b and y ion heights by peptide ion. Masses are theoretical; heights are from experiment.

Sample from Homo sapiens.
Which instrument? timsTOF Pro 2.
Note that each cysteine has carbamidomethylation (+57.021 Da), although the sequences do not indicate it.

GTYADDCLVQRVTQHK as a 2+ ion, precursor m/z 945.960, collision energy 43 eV
284.172	64	y2+
412.230	100	y3+
768.448	37	y6+
783.261	76	b7+
1279.574	9	b11+
1378.642	93	b12+
1607.748	33	b14+

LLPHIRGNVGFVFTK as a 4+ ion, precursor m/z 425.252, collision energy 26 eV
248.160	79	y2+
395.229	67	y3+
494.297	72	y4+
529.317	100	b10++
619.356	76	y11++
641.366	92	y5+
698.387	63	y6+
736.412	55	y13++
787.494	34	b7+
901.537	51	b8+
1057.626	66	b10+

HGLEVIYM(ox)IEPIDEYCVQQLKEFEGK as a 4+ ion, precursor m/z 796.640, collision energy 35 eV
325.187	30	b6++
333.177	20	y3+
406.719	60	b7++
437.214	27	b4+
480.236	95	b8++
480.245	43	y4+
536.283	53	b5+
536.778	39	b9++
553.796	19	y9++
601.300	17	b10++
609.288	14	y5+
649.367	91	b6+
683.345	17	y11++
737.383	16	y6+
764.877	21	y12++
812.430	39	b7+
829.398	19	y13++
850.467	15	y7+
886.912	28	y14++
943.454	16	y15++
959.466	31	b8+
978.525	19	y8+
991.980	100	y16++
1056.501	25	y17++
1072.550	12	b9+
1106.584	14	y9+
1113.043	25	y18++
1186.561	19	y19++
1201.592	17	b10+
1268.093	14	y20++
1324.635	2	y21++
1365.683	9	y11+

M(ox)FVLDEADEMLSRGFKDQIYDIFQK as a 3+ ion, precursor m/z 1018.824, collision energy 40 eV
295.111	45	b2+
394.180	43	b3+
507.264	55	b4+
535.324	33	y4+
879.397	100	b15++
937.397	35	b8+
1059.538	54	y17++
1066.440	42	b9+
1217.091	61	y20++
1331.147	47	y22++
1380.681	41	y23++

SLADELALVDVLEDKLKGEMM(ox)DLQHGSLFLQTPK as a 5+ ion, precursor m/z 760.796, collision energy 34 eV
201.123	35	b2+
244.166	35	y2+
272.160	47	b3+
387.187	27	b4+
467.274	31	y8++
473.272	32	y4+
516.230	47	b5+
564.314	100	y10++
586.356	17	y5+
628.343	43	y11++
629.314	27	b6+
700.351	35	b7+
733.424	49	y6+
813.435	27	b8+
846.508	16	y7+
881.437	28	y15++
912.504	21	b9+
933.540	31	y8+
974.469	39	y17++
990.562	62	y9+
1027.531	15	b10+
1038.516	32	y18++
1095.058	27	y19++
1127.621	26	y10+
1216.600	27	b22++
1255.679	26	y11+
1273.142	16	b23++
1281.141	31	y22++

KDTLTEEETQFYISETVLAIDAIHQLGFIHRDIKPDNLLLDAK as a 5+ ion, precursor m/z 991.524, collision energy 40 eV
218.150	47	y2+
458.261	65	b4+
499.779	59	y9++
563.827	46	y10++
620.369	71	y11++
661.809	100	b11++
688.351	36	b6+
743.341	59	b12++
799.883	60	b13++
843.399	62	b14++
907.920	15	b15++
946.436	25	b8+
983.049	7	y17++
998.552	38	y9+
1064.520	54	b18++
1100.039	49	b19++
1156.581	48	b20++
1175.543	7	b10+
1249.613	82	b22++
1322.611	32	b11+
1470.327	59	y26++
1485.674	22	b12+
1598.758	25	b13+

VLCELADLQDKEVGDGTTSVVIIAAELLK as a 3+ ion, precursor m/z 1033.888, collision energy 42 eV
502.233	38	b4+
502.324	25	y4+
573.361	48	y5+
615.317	61	b5+
628.895	29	y12++
644.398	44	y6+
686.354	75	b6+
707.848	46	b12++
757.382	66	b13++
757.482	29	y7+
785.893	41	b14++
793.954	54	y16++
843.406	39	b15++
870.566	62	y8+
871.917	65	b16++
914.465	56	b8+
922.441	53	b17++
969.634	100	y9+
972.057	50	y19++
972.965	56	b18++
1016.481	58	b19++
1029.570	5	y20++
1042.524	22	b9+
1068.703	43	y10+
1093.599	39	y21++
1115.549	50	b21++
1150.141	72	y22++
1155.735	22	y11+
1157.551	24	b10+
1172.091	34	b22++
1207.655	14	y23++
1228.633	41	b23++
1243.173	38	y24++
1256.782	44	y12+
1299.670	11	b25++
1299.715	45	y25++
1364.237	79	y26++
1414.688	15	b12+
1444.252	31	y27++
1513.757	31	b13+
1586.900	25	y16+

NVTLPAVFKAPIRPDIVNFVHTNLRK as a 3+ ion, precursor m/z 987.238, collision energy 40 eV
315.166	52	b3+
428.250	58	b4+
810.467	65	b15++
867.516	45	y7+
916.543	55	b17++
995.571	47	y17++
1059.618	45	y18++
1266.732	100	y22++

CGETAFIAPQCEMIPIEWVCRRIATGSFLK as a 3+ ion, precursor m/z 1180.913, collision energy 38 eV
519.187	70	b5+
652.366	24	y6+
666.255	100	b6+
850.376	33	b8+
1346.182	70	y22++
1381.701	62	y23++

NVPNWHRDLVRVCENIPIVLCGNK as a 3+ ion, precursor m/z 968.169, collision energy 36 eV
318.177	100	y3+
478.208	38	y4+
690.360	60	y6+
900.497	68	y8+
1019.481	24	b8+
1156.608	52	b19++
1293.165	32	b21++